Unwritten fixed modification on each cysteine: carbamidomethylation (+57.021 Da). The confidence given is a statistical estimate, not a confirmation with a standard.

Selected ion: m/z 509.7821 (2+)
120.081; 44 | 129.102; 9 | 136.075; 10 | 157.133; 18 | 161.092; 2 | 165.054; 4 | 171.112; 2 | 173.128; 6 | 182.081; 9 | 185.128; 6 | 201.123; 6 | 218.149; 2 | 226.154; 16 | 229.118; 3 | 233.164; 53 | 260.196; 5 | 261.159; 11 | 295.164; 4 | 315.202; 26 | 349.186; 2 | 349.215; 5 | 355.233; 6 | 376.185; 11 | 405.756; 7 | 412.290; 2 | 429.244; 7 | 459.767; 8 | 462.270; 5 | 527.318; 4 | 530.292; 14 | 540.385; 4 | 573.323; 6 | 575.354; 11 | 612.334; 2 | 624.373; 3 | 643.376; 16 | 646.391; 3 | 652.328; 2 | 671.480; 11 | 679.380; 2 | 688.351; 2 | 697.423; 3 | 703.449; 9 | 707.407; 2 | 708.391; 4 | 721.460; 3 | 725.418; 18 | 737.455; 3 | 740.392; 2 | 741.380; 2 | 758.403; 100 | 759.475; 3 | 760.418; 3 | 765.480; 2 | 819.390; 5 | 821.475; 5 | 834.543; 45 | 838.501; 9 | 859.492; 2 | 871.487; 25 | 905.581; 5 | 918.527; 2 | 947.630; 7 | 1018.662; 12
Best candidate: FLDITNPKA
Conf.: 99%
Also possible: n/a
PTMs: none
Chemical formula: C47H75N11O14
Intensity explained: 53%
Protein match: Ubiquitin recognition factor in ER-associated degradation protein 1 (UFD1, Q92890)
Residues: 132-140
Neutral mass: 1017.550 Da
Residues whose order the peaks leave open: K8-A9
Labelled peaks: 218.15 y2 | 315.20 y3 | 429.24 y4 | 530.29 y5 | 643.38 y6 | 758.40 y7 | 871.49 y8 | 261.16 b2 | 376.19 b3 | 201.12 y2-NH3 | 740.39 y7-H2O | 741.38 y7-NH3 | 233.16 a2 | 226.15 PK internal | 229.12 LD internal | 120.08 imm F

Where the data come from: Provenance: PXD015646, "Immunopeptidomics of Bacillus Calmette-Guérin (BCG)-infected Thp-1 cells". Sample conditions: organism: Homo sapiens infected with Mycobacterium bovis BCG; strain: THP-1; material: macrophage-like cells (PMA-differentiated); treatment: infection with BCG-GFP; extract: HLA class I-bound peptides (W6/32 immunoprecipitation); fraction: pooled odd HPLC fractions. The peptides went into the measurement without being digested by a protease. Instrument: Orbitrap Fusion Lumos.